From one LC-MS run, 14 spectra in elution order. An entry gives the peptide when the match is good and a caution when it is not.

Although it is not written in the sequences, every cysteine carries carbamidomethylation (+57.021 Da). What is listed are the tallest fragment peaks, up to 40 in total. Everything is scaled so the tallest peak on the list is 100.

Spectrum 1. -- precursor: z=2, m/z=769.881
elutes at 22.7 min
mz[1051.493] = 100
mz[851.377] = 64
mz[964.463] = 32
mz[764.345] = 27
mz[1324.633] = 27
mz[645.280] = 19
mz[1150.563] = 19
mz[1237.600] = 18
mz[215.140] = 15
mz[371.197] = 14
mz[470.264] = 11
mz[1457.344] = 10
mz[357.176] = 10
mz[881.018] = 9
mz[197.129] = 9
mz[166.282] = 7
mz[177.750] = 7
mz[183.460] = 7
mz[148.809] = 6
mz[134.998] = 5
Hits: unknown

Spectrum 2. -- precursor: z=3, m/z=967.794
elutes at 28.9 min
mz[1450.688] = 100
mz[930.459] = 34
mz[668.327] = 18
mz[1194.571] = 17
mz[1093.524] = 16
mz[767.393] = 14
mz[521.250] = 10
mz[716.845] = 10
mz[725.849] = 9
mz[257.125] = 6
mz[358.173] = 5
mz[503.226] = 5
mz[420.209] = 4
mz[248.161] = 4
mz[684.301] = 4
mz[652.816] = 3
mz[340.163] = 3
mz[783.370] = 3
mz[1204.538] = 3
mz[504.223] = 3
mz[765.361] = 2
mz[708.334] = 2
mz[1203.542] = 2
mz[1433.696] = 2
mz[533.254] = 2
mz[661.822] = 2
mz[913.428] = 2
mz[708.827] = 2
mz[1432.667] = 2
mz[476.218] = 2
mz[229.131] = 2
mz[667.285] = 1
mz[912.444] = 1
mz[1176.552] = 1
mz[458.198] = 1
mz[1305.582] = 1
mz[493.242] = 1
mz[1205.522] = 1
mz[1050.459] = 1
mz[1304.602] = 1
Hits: unknown

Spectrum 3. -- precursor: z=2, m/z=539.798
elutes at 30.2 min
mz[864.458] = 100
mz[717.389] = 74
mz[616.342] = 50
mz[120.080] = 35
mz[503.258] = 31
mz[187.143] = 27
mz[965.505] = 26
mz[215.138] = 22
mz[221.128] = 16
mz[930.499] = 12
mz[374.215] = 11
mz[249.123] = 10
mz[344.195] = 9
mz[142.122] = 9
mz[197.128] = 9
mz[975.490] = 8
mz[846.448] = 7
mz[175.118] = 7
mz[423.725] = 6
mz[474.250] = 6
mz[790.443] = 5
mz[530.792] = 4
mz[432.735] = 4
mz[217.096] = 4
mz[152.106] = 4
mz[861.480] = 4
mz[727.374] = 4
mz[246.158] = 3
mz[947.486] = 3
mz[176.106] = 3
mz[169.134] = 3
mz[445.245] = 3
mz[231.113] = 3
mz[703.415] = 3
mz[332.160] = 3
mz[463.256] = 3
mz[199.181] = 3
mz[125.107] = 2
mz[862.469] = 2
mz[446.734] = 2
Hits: unidentified

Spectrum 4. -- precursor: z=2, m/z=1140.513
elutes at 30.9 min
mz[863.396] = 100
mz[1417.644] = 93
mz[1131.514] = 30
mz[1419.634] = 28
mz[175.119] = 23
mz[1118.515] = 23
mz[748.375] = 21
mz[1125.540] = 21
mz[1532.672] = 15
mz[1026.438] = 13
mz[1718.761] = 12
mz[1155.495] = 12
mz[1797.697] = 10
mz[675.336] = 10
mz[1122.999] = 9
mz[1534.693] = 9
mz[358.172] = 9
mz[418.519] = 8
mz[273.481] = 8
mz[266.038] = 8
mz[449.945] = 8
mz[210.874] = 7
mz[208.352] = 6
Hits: no peptide assigned

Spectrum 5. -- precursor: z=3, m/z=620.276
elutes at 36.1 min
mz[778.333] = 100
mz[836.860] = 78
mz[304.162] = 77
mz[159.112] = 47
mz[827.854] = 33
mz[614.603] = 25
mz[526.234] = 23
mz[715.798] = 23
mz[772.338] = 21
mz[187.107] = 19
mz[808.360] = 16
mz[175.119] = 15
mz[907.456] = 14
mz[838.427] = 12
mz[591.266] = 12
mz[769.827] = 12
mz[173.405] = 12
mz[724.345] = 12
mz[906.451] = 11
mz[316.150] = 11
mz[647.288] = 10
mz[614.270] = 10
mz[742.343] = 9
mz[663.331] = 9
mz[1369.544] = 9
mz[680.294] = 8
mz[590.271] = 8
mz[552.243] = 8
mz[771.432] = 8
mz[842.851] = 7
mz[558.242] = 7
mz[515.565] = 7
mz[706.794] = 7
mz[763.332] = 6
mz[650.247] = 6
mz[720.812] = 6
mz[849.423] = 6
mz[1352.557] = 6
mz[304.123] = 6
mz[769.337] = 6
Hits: none found

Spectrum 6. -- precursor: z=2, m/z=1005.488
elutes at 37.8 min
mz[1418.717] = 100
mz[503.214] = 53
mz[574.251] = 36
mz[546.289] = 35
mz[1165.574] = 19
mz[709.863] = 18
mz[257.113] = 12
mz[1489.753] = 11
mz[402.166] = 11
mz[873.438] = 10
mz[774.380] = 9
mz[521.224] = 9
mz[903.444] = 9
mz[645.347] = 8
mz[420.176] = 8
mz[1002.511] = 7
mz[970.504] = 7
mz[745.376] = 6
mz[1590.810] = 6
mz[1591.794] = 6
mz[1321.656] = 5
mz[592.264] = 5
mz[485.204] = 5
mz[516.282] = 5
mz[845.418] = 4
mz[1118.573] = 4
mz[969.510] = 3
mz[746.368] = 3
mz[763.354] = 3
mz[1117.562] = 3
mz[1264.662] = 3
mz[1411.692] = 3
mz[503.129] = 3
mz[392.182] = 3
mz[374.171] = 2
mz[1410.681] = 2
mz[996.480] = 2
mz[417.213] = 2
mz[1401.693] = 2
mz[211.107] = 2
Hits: none found

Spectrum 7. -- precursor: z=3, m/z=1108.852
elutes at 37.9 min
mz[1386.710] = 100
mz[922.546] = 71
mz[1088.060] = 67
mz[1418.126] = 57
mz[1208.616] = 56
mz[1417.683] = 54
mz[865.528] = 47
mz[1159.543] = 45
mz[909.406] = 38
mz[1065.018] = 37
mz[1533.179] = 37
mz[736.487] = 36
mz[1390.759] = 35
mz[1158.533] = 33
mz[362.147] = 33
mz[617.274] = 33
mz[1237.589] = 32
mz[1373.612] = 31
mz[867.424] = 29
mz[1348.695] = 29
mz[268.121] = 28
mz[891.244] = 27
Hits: no confident match

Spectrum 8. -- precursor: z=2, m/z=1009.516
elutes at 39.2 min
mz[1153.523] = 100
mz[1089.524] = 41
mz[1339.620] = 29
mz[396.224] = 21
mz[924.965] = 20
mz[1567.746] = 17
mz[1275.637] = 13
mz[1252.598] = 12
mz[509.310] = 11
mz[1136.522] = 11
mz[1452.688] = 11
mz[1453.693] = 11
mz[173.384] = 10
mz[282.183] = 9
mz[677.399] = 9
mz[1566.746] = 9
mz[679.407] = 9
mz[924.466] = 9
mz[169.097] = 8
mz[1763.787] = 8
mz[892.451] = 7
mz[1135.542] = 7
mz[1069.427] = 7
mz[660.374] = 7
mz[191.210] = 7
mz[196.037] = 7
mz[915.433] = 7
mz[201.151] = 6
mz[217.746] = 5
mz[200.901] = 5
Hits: unknown

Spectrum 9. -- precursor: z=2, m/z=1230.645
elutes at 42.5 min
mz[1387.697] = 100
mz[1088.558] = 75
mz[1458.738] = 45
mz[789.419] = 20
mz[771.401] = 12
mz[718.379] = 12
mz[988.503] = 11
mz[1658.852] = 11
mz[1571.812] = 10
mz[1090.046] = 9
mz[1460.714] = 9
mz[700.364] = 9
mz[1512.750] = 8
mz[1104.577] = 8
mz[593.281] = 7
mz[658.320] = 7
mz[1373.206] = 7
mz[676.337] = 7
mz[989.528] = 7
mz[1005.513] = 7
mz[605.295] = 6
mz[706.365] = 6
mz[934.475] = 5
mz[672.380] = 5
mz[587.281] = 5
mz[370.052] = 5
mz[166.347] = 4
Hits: unknown

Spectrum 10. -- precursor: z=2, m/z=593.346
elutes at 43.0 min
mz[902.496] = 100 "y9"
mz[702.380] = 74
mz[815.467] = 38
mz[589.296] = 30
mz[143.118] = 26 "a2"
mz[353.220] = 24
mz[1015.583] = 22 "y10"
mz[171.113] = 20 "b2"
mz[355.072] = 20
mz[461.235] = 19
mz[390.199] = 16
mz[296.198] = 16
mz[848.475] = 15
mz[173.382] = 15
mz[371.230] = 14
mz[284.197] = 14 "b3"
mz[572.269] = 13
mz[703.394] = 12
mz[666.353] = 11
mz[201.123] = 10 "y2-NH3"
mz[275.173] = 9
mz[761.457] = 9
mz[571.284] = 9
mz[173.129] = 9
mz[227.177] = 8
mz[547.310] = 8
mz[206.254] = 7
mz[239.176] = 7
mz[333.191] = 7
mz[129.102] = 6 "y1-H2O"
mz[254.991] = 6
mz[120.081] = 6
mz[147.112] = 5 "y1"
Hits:
1. VALDQVASALAK, probability 0.60
2. other, probability 0.40

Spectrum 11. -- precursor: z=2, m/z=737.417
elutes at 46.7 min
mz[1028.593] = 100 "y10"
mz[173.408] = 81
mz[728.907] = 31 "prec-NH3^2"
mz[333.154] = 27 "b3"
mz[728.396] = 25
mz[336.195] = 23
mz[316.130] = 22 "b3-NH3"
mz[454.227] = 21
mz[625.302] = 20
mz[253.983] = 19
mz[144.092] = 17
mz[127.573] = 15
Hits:
1. QFGLPMALLALGSR, probability 0.60
2. other, probability 0.40

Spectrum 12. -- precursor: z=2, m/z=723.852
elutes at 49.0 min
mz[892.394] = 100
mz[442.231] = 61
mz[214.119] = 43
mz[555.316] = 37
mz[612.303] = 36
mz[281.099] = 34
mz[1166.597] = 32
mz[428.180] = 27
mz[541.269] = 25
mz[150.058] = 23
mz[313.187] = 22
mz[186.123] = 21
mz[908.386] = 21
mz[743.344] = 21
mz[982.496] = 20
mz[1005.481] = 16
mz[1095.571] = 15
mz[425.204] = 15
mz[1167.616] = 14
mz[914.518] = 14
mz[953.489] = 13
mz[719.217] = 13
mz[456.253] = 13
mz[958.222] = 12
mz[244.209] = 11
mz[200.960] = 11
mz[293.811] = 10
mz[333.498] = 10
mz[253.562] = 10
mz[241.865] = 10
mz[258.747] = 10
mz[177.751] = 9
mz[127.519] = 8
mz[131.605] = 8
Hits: no peptide assigned

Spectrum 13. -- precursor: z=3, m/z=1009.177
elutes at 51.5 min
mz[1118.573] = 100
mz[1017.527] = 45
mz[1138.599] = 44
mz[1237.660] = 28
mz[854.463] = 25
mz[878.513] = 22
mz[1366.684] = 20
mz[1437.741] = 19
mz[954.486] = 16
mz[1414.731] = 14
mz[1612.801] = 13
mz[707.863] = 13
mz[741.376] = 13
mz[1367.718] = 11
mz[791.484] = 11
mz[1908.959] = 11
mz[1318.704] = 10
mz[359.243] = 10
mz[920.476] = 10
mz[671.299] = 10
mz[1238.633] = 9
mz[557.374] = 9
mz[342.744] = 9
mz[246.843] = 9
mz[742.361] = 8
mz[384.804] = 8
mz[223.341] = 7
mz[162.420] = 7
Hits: unknown

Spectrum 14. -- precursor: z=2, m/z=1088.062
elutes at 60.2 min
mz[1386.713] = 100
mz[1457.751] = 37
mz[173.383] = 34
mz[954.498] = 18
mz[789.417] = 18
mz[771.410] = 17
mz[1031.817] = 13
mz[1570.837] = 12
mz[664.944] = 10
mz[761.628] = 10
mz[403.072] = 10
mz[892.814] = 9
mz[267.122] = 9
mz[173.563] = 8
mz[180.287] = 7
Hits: unidentified

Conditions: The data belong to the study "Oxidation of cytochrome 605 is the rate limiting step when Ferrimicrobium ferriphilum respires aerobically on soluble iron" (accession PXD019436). Sample source (organism): Ferrimicrobium acidiphilum DSM 19497. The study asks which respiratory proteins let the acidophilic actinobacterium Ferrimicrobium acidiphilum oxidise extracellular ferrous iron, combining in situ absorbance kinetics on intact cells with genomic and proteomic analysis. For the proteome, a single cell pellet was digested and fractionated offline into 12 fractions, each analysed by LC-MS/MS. Experimental condition: strain: DSM 19497; material: cells. Proteins were proteolysed with trypsin. Mass spectrometer: Orbitrap Fusion. Fragmentation method: HCD.